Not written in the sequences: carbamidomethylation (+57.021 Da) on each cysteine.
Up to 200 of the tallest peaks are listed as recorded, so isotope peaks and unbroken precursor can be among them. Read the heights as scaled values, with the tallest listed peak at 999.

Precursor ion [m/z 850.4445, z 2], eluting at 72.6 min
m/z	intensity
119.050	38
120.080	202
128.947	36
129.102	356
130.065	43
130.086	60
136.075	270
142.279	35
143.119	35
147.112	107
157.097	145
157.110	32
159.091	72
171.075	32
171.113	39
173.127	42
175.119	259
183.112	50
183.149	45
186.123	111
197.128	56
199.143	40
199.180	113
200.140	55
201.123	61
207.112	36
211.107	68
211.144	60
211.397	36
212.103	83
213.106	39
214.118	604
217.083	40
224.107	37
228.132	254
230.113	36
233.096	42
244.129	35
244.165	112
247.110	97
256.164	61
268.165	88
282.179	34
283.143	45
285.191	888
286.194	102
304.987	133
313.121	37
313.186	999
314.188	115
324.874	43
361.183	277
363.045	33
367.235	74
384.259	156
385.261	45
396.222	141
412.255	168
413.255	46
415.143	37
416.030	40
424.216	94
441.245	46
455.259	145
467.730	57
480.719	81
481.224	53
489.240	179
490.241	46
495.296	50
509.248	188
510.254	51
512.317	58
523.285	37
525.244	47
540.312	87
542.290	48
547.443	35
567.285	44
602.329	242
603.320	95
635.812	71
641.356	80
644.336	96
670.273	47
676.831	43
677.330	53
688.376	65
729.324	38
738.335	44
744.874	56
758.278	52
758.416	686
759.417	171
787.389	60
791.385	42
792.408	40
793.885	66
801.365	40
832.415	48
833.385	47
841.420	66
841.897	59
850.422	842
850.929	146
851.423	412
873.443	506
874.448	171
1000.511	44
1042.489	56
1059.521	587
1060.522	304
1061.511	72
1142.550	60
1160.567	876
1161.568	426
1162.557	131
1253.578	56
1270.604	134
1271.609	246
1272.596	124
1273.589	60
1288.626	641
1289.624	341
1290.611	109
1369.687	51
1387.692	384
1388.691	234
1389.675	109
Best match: VGGVVQTWDGVLQGER, firm
Molecular formula: C74H118N22O24
Calculated mass: 1698.8689 Da
Mass error: +3.2 ppm
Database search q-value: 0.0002
Neutral mass: 1698.874 Da
What each peak is: [(175.119, "y1"), (361.183, "y3"), (489.240, "y4"), (602.329, "y5"), (758.416, "y7"), (873.443, "y8"), (1059.521, "y9"), (1160.567, "y10"), (1288.626, "y11"), (1387.692, "y12"), (157.097, "b2"), (214.118, "b3"), (313.186, "b4"), (412.255, "b5"), (540.312, "b6"), (641.356, "b7"), (157.110, "y1-H2O"), (1042.489, "y9-NH3"), (1142.550, "y10-H2O"), (1270.604, "y11-H2O"), (1271.609, "y11-NH3"), (635.812, "y11-H2O++"), (1369.687, "y12-H2O"), (523.285, "b6-NH3"), (129.102, "a2"), (186.123, "a3"), (285.191, "a4"), (384.259, "a5"), (512.317, "a6"), (199.143, "int(VV)"), (200.140, "int(VQ-CO)"), (212.103, "int(QT-H2O)"), (228.132, "int(VQ)"), (230.113, "int(QT)"), (256.164, "int(GVV)"), (159.091, "imm. W"), (286.194, "a4 isotope"), (314.188, "b4 isotope"), (385.261, "a5 isotope"), (413.255, "b5 isotope"), (490.241, "y4 isotope"), (759.417, "y7 isotope"), (874.448, "y8 isotope"), (1060.522, "y9 isotope"), (1161.568, "y10 isotope"), (1289.624, "y11 isotope"), (1388.691, "y12 isotope")]

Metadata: Digest: trypsin. Peptides were fragmented with HCD and the spectra were recorded on Q Exactive HF-X.